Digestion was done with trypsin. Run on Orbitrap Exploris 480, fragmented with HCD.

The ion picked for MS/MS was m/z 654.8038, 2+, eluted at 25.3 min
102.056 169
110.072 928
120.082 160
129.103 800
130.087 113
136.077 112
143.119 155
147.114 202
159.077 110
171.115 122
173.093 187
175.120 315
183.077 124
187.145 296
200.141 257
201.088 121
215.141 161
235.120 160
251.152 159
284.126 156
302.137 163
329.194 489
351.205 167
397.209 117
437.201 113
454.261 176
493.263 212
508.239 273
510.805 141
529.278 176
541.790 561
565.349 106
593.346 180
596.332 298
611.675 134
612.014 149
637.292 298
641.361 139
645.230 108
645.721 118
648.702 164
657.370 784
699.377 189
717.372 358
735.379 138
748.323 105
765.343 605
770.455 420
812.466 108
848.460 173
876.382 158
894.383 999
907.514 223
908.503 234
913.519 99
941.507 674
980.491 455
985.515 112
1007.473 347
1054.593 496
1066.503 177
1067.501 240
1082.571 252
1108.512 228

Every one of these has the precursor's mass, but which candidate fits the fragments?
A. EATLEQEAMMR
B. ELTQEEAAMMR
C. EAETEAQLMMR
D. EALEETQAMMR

A, which is EATLEQEAMMR. Matched b and y ions by option: 10 for A, 3 for B, 4 for C and 5 for D.

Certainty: confident
Fragment annotation: 894.383 -> y7; 765.343 -> y6; 1007.473 -> y8; 175.120 -> y1; 637.292 -> y5; 508.239 -> y4; 1108.512 -> y9; 173.093 -> a2; 102.056 -> a1; 302.137 -> b3; 876.382 -> y7-H2O; 284.126 -> b3-H2O; 183.077 -> b2-H2O; 201.088 -> b2; 397.209 -> b4-H2O; 437.201 -> y3; 748.323 -> y6-NH3
Likely co-fragmented peptide: ASLRDGVLELHLPRQEK, charge 3, m/z 654.37; its peaks: 147.114 -> y1; 159.077 -> b2; 657.370 -> y5; 699.377 -> b7; 770.455 -> y6; 812.466 -> b8; 907.514 -> y7; 941.507 -> b9; 1054.593 -> b10